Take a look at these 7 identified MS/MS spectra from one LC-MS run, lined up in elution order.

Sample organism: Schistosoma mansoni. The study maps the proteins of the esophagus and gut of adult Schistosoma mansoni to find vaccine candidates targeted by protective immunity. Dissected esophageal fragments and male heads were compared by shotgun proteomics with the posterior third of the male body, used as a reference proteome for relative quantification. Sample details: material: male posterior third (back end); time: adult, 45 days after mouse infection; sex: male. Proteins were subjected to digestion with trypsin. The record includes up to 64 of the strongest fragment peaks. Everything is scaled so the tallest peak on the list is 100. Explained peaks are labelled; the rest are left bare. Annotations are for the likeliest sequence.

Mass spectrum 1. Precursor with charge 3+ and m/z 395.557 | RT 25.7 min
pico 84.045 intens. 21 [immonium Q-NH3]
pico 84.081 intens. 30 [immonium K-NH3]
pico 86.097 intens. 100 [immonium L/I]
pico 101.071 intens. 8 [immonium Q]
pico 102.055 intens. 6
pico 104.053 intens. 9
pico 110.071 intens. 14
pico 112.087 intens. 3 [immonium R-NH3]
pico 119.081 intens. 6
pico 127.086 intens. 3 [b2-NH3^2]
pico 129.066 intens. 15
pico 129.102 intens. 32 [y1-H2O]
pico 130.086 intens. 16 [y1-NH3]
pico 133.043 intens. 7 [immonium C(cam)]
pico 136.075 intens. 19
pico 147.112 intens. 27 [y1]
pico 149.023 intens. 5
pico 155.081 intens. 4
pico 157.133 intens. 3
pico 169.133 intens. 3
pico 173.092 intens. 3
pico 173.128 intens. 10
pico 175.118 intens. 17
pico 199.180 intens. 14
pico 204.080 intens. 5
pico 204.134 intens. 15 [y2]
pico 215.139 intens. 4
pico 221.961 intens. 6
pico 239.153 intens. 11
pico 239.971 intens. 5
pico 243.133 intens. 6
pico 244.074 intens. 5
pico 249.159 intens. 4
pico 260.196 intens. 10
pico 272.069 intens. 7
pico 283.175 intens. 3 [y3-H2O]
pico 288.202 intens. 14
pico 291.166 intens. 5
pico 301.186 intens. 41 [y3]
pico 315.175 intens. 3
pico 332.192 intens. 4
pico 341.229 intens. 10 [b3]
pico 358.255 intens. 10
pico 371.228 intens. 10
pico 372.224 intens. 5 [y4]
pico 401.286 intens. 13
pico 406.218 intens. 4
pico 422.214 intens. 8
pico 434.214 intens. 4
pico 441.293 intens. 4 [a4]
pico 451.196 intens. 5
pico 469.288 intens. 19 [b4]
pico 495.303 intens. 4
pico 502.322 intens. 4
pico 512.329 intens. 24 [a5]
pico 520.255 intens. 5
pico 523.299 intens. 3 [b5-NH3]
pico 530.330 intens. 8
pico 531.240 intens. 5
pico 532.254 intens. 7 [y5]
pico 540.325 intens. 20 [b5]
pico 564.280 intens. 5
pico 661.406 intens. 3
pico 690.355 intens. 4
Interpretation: RIAQAIC(cam)APGK
Match confidence: 99%

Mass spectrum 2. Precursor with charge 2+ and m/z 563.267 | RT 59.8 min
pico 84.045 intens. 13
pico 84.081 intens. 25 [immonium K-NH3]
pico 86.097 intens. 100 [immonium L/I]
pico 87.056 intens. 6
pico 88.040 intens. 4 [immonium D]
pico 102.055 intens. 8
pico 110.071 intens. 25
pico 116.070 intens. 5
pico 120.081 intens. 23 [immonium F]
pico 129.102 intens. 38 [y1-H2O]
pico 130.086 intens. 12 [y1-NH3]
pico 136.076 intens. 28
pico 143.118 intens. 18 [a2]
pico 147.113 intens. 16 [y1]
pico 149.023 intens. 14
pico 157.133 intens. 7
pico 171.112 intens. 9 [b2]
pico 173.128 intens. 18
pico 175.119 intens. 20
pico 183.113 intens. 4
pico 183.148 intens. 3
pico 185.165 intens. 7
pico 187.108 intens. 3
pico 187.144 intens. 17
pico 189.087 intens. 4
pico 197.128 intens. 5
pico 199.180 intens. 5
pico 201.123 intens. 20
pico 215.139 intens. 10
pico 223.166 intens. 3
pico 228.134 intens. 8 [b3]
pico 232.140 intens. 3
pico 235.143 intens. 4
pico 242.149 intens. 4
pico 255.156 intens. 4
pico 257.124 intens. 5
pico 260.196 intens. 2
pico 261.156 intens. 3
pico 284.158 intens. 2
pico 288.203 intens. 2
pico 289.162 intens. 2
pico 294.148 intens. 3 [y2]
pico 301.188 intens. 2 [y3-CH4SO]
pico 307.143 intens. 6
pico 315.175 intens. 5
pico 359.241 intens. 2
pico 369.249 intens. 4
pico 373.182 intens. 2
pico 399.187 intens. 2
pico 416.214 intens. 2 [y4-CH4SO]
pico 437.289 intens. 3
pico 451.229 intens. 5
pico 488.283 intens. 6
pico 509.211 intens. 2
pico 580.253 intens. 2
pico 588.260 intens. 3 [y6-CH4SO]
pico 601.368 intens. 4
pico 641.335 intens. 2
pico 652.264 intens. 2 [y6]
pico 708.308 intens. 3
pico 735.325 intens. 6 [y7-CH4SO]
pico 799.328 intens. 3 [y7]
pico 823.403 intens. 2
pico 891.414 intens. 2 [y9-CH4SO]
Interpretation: GIGVFGDDAM(ox)K
Match confidence: 99%

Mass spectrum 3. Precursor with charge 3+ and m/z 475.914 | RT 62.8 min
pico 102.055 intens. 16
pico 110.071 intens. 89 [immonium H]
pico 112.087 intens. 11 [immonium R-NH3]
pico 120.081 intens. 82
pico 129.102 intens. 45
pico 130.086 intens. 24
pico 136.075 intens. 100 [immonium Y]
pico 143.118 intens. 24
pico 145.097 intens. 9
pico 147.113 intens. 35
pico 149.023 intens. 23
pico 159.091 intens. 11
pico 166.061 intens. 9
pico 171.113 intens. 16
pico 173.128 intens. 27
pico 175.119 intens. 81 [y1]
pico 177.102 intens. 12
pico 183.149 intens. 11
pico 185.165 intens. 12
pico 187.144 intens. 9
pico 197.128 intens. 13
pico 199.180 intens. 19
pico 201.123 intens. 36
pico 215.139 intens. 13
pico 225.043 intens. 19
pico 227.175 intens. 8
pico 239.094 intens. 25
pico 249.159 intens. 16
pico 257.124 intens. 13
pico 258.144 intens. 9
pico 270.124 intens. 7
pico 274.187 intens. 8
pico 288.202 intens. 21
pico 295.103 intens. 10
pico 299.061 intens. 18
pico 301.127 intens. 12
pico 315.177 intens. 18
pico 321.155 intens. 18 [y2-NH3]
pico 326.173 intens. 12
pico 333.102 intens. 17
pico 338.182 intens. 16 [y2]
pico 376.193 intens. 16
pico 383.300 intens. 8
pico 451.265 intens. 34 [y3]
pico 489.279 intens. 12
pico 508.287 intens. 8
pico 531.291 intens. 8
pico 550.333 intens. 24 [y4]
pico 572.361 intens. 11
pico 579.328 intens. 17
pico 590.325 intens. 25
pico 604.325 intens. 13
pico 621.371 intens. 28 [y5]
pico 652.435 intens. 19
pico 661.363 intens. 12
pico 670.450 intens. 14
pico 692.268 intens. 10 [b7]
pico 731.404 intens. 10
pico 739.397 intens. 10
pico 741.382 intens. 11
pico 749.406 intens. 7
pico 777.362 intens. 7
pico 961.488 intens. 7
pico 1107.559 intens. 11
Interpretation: NNHGPDGLAVIYR
Match confidence: 99%

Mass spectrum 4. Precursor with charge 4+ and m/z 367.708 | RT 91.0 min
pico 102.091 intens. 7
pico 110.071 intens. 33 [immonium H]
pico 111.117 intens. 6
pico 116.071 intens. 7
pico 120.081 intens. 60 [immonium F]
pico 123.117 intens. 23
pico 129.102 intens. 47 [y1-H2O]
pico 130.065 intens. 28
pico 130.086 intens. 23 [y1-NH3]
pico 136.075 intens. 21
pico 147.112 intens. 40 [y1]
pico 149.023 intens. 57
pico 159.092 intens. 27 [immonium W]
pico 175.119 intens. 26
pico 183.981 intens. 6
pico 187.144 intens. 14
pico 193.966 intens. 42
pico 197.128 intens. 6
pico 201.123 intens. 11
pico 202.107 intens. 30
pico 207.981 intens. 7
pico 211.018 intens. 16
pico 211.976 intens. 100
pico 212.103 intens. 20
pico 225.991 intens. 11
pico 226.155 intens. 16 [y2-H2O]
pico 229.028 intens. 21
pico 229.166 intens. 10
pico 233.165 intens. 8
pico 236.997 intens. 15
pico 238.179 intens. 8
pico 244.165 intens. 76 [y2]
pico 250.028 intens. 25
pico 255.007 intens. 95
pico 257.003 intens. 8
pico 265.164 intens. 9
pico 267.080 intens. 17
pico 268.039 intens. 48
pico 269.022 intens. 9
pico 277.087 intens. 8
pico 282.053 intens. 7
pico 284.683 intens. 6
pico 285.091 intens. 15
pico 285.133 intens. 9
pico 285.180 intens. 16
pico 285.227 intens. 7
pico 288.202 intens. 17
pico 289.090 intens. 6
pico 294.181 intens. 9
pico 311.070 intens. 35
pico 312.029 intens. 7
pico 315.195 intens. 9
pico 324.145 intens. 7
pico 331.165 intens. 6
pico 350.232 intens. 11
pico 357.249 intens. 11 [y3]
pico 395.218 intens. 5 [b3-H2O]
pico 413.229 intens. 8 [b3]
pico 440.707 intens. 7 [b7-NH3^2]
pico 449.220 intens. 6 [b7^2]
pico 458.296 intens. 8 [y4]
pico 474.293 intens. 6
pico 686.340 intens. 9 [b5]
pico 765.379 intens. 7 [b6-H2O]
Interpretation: KFHWSPNITLPK
Match confidence: 99%

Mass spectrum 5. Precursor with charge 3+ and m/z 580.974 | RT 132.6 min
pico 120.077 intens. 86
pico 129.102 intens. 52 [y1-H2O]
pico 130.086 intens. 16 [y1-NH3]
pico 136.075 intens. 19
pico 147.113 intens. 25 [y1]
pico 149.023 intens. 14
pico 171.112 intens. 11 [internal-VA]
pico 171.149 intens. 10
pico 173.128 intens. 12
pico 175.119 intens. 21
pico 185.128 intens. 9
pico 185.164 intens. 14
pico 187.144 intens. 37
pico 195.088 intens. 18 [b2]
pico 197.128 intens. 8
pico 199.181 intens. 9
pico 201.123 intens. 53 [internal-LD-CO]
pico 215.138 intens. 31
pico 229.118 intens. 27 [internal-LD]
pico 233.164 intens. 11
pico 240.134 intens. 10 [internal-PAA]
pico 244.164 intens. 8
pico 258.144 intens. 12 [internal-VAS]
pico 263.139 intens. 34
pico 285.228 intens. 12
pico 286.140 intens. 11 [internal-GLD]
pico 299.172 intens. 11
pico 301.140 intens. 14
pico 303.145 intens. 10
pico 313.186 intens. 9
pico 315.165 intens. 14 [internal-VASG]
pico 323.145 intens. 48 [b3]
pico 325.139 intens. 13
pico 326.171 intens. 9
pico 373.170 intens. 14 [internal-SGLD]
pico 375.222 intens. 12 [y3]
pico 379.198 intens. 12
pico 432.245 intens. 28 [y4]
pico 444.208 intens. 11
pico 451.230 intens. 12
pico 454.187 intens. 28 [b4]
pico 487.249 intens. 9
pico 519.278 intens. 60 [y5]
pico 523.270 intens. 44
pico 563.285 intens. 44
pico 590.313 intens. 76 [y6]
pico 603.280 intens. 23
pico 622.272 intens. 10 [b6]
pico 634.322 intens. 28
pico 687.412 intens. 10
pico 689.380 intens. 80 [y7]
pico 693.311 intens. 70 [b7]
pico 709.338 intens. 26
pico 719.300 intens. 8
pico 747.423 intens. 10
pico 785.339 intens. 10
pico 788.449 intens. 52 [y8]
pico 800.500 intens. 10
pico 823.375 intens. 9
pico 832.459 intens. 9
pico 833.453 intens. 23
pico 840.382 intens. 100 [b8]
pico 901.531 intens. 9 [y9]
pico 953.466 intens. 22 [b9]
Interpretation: GHQMPAAFLVVASGLDK
Match confidence: 99%

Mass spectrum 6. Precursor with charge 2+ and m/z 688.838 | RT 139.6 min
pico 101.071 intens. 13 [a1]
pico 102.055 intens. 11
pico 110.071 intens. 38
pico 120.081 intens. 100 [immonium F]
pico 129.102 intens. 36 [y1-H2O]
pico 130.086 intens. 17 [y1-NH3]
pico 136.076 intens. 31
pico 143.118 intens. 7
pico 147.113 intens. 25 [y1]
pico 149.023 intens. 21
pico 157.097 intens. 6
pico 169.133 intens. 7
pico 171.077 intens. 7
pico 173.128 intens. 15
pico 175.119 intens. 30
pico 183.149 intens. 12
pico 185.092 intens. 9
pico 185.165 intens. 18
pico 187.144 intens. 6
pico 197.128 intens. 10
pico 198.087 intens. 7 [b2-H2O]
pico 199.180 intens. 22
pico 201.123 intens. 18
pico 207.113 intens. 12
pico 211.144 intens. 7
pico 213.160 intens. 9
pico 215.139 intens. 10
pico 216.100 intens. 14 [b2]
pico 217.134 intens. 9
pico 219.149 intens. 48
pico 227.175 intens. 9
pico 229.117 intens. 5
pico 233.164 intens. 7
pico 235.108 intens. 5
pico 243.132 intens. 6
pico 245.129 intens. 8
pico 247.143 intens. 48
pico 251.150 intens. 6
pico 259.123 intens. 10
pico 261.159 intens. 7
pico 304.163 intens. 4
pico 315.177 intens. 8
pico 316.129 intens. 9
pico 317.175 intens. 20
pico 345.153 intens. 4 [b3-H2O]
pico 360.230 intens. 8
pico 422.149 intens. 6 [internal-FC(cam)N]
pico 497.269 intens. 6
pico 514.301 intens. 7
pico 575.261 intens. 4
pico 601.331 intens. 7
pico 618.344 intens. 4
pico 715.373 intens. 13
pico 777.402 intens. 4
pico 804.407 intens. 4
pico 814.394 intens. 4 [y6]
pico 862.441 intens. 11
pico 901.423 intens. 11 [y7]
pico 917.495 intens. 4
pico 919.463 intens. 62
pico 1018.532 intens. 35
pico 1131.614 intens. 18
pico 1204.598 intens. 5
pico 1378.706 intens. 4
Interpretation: QSFLSFC(cam)NFVK
Match confidence: 90%
Another precursor seems to contribute: FVIVGFNSPLER, charge 2, m/z 689.38; its peaks: y1 175.119, b2 247.143, y2 304.163, b3 360.230, y4 514.301, y5 601.331, y6 715.373, y7 862.441, y8 919.463, y9 1018.532, y10 1131.614

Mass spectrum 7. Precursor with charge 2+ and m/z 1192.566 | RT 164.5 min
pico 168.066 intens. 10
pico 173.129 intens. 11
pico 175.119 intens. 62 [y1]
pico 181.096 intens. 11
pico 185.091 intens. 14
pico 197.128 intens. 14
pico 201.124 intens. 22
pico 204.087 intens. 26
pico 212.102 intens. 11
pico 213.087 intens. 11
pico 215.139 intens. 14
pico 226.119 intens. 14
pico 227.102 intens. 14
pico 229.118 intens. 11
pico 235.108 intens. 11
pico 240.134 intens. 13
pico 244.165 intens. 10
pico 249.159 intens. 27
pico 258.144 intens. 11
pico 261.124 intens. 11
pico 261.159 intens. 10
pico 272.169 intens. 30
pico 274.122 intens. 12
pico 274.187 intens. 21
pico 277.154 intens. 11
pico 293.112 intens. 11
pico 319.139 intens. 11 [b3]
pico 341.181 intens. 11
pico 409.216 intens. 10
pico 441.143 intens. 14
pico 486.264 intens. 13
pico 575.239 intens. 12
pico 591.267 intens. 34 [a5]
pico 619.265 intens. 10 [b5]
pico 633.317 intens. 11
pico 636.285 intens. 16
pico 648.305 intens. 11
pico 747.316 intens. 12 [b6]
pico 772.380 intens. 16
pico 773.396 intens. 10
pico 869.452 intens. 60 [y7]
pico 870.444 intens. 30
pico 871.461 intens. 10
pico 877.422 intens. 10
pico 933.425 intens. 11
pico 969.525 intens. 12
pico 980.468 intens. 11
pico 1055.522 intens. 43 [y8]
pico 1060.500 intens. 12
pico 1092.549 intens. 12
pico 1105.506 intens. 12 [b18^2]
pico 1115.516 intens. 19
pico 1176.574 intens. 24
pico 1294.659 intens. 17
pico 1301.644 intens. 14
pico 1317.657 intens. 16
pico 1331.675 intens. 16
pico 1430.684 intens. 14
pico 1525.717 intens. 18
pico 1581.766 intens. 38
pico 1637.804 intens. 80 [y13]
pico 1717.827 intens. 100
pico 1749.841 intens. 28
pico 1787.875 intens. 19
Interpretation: GFNYHQGPEWLWPTGYYLR
Match confidence: 90%